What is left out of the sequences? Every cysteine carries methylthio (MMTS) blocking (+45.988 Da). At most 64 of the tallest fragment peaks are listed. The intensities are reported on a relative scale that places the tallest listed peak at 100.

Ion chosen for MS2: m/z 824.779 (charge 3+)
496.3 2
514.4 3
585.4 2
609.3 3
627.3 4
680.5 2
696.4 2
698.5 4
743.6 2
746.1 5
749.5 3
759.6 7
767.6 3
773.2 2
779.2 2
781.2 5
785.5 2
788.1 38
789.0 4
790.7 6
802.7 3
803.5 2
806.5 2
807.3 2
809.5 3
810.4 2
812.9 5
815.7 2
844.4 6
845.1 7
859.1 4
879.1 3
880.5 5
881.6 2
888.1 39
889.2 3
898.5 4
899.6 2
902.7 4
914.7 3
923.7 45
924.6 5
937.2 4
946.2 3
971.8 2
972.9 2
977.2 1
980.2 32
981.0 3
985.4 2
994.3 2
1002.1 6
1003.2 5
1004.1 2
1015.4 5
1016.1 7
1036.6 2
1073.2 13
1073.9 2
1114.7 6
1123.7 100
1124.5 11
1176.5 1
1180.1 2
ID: LITDALASLGETEAQELKAELEK [fairly confident]
Modified residues: none | Chemical formula: C107H182N26O40 | Calculated mass: 2471.3007 Da | Matched intensity: 66% | Bond coverage: 9 of 22 | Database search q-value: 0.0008 | From protein: Glycine--tRNA ligase (BEMITA_LOCUS8163, A0A9P0A996) | Order taken from the database: D4-A5, E11-K23
Peak identities:
ion	m/z
y21++	1123.7
y17++	923.7
y16++	888.1
y14++	788.1
y18++	980.2
y20++	1073.2
y13++	759.6
y15++	844.4
b9-H2O+	880.5
b6+	627.3
b9+	898.5
b7+	698.5
b5+	514.4
b6-H2O+	609.3
y22++	1180.1
b9-H2O+ iso1	881.6
b9+ iso1	899.6

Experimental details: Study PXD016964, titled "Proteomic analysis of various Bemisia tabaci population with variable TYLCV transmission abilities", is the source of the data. Organism of origin: Bemisia tabaci. Sample conditions: material: whole adult insects; medium: cotton seedlings. Digested with trypsin. The mass spectrometer used for acquisition was LTQ Orbitrap Velos. Low-resolution MS/MS; allow 0.5 m/z on fragment masses.